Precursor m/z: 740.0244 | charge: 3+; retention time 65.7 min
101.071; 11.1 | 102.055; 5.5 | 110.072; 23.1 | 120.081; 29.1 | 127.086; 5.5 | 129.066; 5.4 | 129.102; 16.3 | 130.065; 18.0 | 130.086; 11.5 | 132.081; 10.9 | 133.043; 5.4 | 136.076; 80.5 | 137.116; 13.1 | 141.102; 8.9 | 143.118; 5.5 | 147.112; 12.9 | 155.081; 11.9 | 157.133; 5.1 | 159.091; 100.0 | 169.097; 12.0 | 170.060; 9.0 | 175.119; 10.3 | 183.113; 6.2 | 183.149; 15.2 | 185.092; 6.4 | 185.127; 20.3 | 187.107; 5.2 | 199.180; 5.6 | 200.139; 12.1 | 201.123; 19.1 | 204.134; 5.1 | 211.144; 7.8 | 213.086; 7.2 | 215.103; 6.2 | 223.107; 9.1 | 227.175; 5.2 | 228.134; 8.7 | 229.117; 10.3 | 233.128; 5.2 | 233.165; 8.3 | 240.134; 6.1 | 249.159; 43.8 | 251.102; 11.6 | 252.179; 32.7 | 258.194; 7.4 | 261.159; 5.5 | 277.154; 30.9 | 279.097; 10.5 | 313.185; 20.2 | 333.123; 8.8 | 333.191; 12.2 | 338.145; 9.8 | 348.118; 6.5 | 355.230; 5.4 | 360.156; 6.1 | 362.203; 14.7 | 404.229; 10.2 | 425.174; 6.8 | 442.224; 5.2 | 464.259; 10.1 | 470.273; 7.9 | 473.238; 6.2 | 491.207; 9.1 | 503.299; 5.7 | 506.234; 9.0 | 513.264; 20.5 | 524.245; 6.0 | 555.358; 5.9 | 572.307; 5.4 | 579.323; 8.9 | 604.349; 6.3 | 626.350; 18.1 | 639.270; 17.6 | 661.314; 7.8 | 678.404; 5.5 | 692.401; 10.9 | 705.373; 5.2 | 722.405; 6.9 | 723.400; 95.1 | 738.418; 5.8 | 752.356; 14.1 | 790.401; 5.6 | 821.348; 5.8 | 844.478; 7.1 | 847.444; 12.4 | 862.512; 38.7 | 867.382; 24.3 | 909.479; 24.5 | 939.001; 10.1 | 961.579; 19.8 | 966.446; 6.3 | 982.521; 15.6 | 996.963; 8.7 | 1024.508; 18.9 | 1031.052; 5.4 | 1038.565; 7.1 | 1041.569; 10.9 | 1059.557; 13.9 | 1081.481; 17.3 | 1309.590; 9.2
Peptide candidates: {"AEHSVDIDVDIDWPIAEQR(+10.01)": "99%"}
Modifications: a heavy SILAC label on R19; Formula: C90[13C]6H146N22[15N]4O34; Calculated mass: 2217.0577 Da; Precursor error: -2.9 ppm; Matched intensity: 37%; Bonds covered: 16 of 18; Protein: N-acylneuraminate cytidylyltransferase (CMAS, Q8NFW8); Position in protein: 242-260; Observed mass: 2217.051 Da; Order taken from the database: A1-H3
Assigned peaks:
101.071	Q immonium
102.055	E immonium
110.072	H immonium
159.091	W immonium
185.127	y1
313.185	y2
338.145	b3
362.203	y6^2
425.174	b4
442.224	y3
506.234	b5-H2O
513.264	y4
524.245	b5
626.350	y5
639.270	b6
723.400	y6
752.356	b7
790.401	y13^2
867.382	b8
909.479	y7
966.446	b9
1024.508	y8
1081.481	b10
1309.590	b12

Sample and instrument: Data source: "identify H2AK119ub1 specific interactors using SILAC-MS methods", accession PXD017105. Species of origin: Homo sapiens. Sample details: strain: HEK293T; material: nuclear extract pull-down; extract: mononucleosome pull-down, in-gel digest; bait: H2AK119ub1 mononucleosome and unmodified H2A mononucleosome mixed. The digest was prepared with trypsin. Data were collected with HCD fragmentation on Q Exactive.